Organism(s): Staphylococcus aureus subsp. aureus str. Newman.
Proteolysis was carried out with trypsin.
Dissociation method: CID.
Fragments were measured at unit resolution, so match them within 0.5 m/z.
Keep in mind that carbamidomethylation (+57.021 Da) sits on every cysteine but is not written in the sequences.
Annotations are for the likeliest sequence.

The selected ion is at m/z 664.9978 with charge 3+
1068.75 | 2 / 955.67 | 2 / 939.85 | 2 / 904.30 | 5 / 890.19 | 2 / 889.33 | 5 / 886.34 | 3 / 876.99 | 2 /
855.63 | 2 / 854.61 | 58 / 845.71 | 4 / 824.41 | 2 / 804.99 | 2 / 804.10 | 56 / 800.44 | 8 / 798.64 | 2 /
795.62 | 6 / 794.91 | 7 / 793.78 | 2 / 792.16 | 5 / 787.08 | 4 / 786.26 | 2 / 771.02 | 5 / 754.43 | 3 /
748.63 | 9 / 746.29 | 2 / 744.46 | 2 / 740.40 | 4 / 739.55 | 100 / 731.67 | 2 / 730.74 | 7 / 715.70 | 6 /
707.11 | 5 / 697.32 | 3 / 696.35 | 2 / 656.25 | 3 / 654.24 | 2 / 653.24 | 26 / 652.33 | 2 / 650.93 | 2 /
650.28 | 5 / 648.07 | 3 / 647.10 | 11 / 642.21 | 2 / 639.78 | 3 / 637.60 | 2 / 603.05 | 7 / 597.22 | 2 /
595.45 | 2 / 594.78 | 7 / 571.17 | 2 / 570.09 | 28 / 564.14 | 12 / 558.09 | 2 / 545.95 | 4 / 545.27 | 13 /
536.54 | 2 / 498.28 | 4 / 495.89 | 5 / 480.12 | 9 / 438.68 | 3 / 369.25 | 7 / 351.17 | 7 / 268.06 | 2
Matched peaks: 495.89 y8++ | 545.27 y9++ +V | 804.10 y13++ | 854.61 y14++ +T | 570.09 y14+++ | 748.63 b13++ | 480.12 y4-NH3 | 564.14 y14-H2O+++ | 498.28 b5-H2O | 739.55 y6 or y12++
Match: EGVTECEVVNHIEQTIK(+8)
Probability correct: 99%
Monoisotopic mass: 1991.9714 Da
Share of listed intensity explained: 58%
Cleavages seen: 5 of 16
Protein: Proline dipeptidase homolog (NWMN_1602, A0A0H3K8Z3)
Measured neutral mass: 1991.972 Da
Residues the ladder does not order: E1-V3, E5-V8, N10-E13, Q14-K17